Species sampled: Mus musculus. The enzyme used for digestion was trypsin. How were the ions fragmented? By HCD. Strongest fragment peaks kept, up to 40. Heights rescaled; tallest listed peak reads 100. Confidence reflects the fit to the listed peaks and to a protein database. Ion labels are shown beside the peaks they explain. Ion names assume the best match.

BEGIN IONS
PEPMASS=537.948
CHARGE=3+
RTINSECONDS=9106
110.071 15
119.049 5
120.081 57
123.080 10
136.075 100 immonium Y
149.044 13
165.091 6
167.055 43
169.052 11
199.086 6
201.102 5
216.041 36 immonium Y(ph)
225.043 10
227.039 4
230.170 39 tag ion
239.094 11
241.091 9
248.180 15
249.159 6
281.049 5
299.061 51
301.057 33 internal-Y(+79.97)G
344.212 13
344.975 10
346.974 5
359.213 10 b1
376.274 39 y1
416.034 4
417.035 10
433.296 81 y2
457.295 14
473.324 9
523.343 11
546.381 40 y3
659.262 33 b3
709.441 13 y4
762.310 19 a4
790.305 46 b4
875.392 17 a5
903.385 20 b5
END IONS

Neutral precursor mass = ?
Neutral mass: 1610.822 Da; formula: (m/z − 1.00728) × 3.

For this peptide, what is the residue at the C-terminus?
Lysine (K).

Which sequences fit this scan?
(+229.16)-EY(+79.97)GMIYLGK(+229.16) [near certain, 99%]